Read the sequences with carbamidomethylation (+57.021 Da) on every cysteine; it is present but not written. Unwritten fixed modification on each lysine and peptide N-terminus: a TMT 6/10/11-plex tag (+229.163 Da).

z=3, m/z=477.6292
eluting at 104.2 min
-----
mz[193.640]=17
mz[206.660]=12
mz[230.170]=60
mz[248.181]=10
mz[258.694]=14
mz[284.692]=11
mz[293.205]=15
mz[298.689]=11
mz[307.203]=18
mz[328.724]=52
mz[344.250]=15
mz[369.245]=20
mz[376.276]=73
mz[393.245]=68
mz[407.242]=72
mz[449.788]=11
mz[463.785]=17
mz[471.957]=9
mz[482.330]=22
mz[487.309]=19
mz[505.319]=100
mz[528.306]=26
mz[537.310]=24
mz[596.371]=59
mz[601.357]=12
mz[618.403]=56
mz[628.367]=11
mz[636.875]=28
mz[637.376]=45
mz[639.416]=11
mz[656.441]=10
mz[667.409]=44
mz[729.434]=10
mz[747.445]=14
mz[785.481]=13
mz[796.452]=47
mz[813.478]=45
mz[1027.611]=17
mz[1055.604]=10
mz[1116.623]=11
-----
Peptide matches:
1) RINAEIEK [99%]
PTMs: only the fixed ones; Theoretical neutral mass: 1429.8659 Da; Error: -0.1 ppm; Backbone bonds with an ion: 6 of 7; Protein match: Guanine nucleotide-binding protein subunit alpha-11 (GNA11, P29992); Residues: 20-27; Neutral mass: 1429.866 Da; Order not fixed by the main ion series: I2-N3
Peak identities:
m/z 193.640: b1++
m/z 230.170: tag ion
m/z 298.689: b3-NH3++
m/z 307.203: b3++
m/z 376.276: y1+
m/z 407.242: b5++
m/z 463.785: b6++
m/z 471.957: precursor-NH3+++
m/z 482.330: b2-NH3+
m/z 487.309: y2-H2O+
m/z 505.319: y2+
m/z 528.306: b7++
m/z 596.371: b3-NH3+
m/z 618.403: y3+
m/z 667.409: b4-NH3+
m/z 729.434: y4-H2O+
m/z 747.445: y4+
m/z 785.481: a5+
m/z 796.452: b5-NH3+
m/z 813.478: b5+
m/z 1027.611: a7+
m/z 1055.604: b7+

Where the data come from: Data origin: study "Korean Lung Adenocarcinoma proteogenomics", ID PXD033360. The sample derives from Homo sapiens. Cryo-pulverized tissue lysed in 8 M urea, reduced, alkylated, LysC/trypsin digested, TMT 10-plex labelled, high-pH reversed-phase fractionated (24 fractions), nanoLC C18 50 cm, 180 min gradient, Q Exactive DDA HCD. The sample: material: lung tissue; clinical group: never-smoker lung adenocarcinoma without EGFR or ALK alteration; extract: tryptic peptides, high-pH reversed-phase fraction, global proteome; fraction: 18. Protease: trypsin. Precursors were fragmented using HCD; instrument: Q Exactive.